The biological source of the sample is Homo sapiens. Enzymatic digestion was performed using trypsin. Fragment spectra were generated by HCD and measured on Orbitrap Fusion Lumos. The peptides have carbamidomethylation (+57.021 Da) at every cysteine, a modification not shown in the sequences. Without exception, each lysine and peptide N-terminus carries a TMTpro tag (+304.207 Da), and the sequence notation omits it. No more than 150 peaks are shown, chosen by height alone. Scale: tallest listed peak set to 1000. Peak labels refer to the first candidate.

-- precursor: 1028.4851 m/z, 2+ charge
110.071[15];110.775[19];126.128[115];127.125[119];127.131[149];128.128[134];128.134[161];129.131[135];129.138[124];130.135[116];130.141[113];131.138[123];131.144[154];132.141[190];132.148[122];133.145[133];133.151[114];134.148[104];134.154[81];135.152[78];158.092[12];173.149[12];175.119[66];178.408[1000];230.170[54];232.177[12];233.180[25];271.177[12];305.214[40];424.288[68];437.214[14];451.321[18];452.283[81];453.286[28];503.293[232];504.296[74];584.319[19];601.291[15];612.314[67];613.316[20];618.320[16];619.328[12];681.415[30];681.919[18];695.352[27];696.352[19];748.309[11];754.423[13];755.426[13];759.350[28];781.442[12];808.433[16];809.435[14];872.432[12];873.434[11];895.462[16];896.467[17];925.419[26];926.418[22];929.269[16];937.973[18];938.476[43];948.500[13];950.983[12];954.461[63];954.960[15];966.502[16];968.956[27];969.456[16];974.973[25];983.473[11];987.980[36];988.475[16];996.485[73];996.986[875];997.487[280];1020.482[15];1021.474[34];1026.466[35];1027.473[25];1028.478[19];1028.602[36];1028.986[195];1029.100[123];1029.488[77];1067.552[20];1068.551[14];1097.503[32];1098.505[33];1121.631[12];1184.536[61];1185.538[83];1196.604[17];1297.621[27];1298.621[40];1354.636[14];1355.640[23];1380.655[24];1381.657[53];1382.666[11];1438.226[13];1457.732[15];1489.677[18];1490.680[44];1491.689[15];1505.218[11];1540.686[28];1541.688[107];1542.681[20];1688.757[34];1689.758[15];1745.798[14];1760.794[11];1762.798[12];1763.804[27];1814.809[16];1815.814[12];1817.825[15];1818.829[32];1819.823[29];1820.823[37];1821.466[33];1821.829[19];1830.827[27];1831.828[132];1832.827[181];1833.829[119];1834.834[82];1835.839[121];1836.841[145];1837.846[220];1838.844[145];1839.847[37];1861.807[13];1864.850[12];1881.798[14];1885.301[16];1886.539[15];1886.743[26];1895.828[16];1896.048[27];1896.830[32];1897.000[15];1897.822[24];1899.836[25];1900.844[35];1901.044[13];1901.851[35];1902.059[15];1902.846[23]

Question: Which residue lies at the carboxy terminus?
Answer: Arginine, i.e. R.

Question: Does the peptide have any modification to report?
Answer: Yes, this peptide carries oxidation on M3.

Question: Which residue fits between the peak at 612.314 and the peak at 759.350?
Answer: Gap 147.036: methionine (M) with oxidation, residue mass 147.035.

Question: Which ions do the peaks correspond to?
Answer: 175.119 is y1 +R; 503.293 is y4 +SQL; 618.320 is y5 +D; 925.419 is y7 +FC; 1026.466 is y8 +T; 1097.503 is y9 +A; 1184.536 is y10 +S; 1297.621 is y11 +I; 452.283 is b1 +F; 612.314 is b2 +C; 759.350 is b3 +M(ox); 872.432 is b4 +I; 158.092 is y1-NH3; 271.177 is y2-NH3; 601.291 is y5-NH3; 1380.655 is y12-CH4SO; 1540.686 is y13-CH4SO; 695.352 is b3-CH4SO; 808.433 is b4-CH4SO; 895.462 is b5-CH4SO; 966.502 is b6-CH4SO; 1067.552 is b7-CH4SO; 1489.677 is b10-CH4SO; 424.288 is a1; 584.319 is a2; 996.485 is prec-CH4SO++; 1028.478 is prec++; 305.214 is cleaved tag; 126.128 is tag reporter; 127.125 is tag reporter; 127.131 is tag reporter; 128.128 is tag reporter; 128.134 is tag reporter; 129.131 is tag reporter; 129.138 is tag reporter; 130.135 is tag reporter; 130.141 is tag reporter; 131.138 is tag reporter; 131.144 is tag reporter; 132.141 is tag reporter; 132.148 is tag reporter; 133.145 is tag reporter; 133.151 is tag reporter; 134.148 is tag reporter; 134.154 is tag reporter; 135.152 is tag reporter; 453.286 is b1 iso1; 504.296 is y4 iso1; 613.316 is b2 iso1; 619.328 is y5 iso1; 696.352 is b3-CH4SO iso1; 809.435 is b4-CH4SO iso1; 873.434 is b4 iso1; 896.467 is b5-CH4SO iso1; 926.418 is y7 iso1; 1027.473 is y8 iso1; 1068.551 is b7-CH4SO iso1; 1098.505 is y9 iso1; 1185.538 is y10 iso1; 1298.621 is y11 iso1

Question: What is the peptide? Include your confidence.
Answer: FCM(ox)ISATFCDSQLR (0.99)

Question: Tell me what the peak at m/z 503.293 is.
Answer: mz=503.293; ion=y4; description=the last 4 residues (SQLR), charge 1+

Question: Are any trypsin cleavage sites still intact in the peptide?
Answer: No site was missed.